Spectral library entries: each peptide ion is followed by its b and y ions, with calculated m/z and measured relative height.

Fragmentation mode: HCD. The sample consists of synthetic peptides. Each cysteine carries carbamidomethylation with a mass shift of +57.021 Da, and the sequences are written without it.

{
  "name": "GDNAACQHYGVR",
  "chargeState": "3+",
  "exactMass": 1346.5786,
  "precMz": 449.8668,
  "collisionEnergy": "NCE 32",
  "mass": [173.056, 175.119, 274.187, 287.099, 316.169, 331.209, 460.214, 494.272, 495.732, 531.251, 588.272, 631.331, 759.390, 919.420],
  "intensity": [35, 53, 10, 12, 15, 40, 97, 71, 80, 46, 13, 100, 67, 25],
  "ion": ["b2", "y1", "y2", "b3", "y5++", "y3", "y7++", "y4", "y8++", "y9++", "y10++", "y5", "y6", "y7"]
}

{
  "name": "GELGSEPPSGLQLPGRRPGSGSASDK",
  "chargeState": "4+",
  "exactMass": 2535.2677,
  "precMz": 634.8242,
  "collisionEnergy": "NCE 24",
  "mass": [147.113, 187.071, 300.155, 357.177, 444.209, 573.251, 622.998, 655.348, 698.363, 727.373, 746.380, 784.075, 933.993, 982.519],
  "intensity": [3, 11, 6, 3, 2, 6, 7, 100, 7, 8, 40, 7, 4, 5],
  "ion": ["y1", "b2", "b3", "b4", "b5", "b6", "y19+++", "y20+++", "y21+++", "y22+++", "y23+++", "y24+++", "y19++", "y20++"]
}

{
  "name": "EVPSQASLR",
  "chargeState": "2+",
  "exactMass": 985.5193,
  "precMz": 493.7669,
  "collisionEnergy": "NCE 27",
  "mass": [175.119, 229.118, 287.669, 288.203, 331.185, 375.235, 379.711, 446.272, 574.331, 661.363, 758.416],
  "intensity": [2, 5, 1, 1, 1, 3, 100, 6, 8, 12, 35],
  "ion": ["y1", "b2", "y5++", "y2", "y6++", "y3", "y7++", "y4", "y5", "y6", "y7"]
}

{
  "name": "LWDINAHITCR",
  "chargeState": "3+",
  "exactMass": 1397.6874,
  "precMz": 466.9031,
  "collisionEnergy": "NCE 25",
  "mass": [175.119, 300.171, 335.150, 343.674, 379.192, 415.198, 425.714, 436.214, 492.756, 528.282, 549.281, 550.269, 643.309, 686.340, 713.362, 757.377, 850.421, 871.420, 984.504],
  "intensity": [5, 11, 1, 4, 2, 2, 1, 7, 15, 1, 7, 100, 58, 8, 1, 4, 1, 5, 1],
  "ion": ["y1", "b2", "y2", "y5++", "y6++", "b3", "b7++", "y7++", "y8++", "b4", "y4", "y9++", "y10++", "y5", "b6", "y6", "b7", "y7", "y8"]
}

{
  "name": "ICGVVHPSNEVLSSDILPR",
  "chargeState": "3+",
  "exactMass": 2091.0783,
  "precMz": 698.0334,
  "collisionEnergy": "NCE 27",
  "mass": [175.119, 272.172, 274.122, 331.143, 385.256, 394.219, 430.212, 450.761, 482.737, 498.340, 547.258, 596.793, 613.367, 653.335, 666.339, 696.851, 700.399, 713.880, 763.392, 782.410, 787.431, 797.880, 831.944, 900.515, 909.989, 990.004, 1093.510, 1192.578, 1305.662, 1426.754],
  "intensity": [4, 17, 39, 5, 18, 4, 3, 7, 3, 25, 57, 41, 22, 11, 13, 7, 40, 11, 4, 9, 100, 5, 6, 67, 88, 51, 19, 27, 4, 14],
  "ion": ["y1", "y2", "b2", "b3", "y3", "y7++", "b4", "y8++", "b9++", "y4", "b10++", "b11++", "y5", "b12++", "b6", "b13++", "y6", "y13++", "b7", "y14++", "y7", "b15++", "y15++", "y8", "y17++", "y18++", "b10", "b11", "b12", "y13"]
}

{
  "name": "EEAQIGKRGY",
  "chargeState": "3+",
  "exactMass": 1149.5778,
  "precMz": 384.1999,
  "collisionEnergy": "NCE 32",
  "mass": [182.081, 239.103, 259.092, 290.664, 347.206, 395.204, 411.235, 446.754, 511.275, 523.299, 580.320, 693.404, 821.463],
  "intensity": [5, 2, 1, 17, 17, 12, 4, 17, 3, 11, 100, 53, 4],
  "ion": ["y1", "y2", "b2", "y5++", "y6++", "y3", "y7++", "y8++", "y9++", "y4", "y5", "y6", "y7"]
}

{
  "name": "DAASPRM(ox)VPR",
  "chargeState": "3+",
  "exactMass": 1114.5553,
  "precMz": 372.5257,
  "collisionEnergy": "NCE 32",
  "mass": [175.119, 187.071, 258.108, 272.172, 371.240, 386.218, 429.734, 465.253, 500.771, 518.276],
  "intensity": [55, 68, 4, 29, 11, 35, 58, 100, 6, 5],
  "ion": ["y1", "b2", "b3", "y2", "y3", "y6++", "y7++", "y8++", "y9++", "y4"]
}